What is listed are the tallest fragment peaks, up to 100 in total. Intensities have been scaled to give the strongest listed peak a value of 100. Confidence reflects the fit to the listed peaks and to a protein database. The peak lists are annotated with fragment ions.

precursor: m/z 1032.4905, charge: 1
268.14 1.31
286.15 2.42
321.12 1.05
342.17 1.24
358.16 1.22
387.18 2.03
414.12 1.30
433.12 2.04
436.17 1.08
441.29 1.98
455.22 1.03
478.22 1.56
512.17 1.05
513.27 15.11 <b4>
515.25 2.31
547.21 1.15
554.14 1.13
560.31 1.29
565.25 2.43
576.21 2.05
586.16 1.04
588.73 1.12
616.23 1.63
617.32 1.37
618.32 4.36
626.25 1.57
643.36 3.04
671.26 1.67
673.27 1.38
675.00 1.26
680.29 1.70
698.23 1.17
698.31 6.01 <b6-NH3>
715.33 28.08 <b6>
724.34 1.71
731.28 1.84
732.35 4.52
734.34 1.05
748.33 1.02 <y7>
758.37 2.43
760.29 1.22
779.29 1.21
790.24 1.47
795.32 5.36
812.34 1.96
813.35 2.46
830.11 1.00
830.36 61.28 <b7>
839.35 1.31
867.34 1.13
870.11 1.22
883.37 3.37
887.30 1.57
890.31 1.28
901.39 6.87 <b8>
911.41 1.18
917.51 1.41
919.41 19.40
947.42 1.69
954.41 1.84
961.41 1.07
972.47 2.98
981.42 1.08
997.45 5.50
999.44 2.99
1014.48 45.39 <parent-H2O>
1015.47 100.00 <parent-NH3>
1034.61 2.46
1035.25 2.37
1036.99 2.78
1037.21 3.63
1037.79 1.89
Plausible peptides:
- QRIDSDDAL	secure
Modified residues: none; Monoisotopic mass: 1031.4884 Da; Precursor mass error: -5.0 ppm; Share of listed intensity explained: 65%; Bonds covered: 5 of 8; Species: Homo sapiens; Neutral mass: 1031.483 Da; Order not shown by the fragments: Q1-R2, I3-D4, S5-D6

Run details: Sampled organism(s): Homo sapiens. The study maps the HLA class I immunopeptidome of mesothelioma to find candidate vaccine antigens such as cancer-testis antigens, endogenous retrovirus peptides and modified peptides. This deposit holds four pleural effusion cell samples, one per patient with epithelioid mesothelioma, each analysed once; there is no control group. The sample: material: pleural effusion cells; clinical group: epithelioid malignant pleural mesothelioma; extract: HLA class I peptides (W6/32 immunoprecipitation). No protease was used to prepare these peptides. Source instrument: Bruker Daltonics timsTOF series.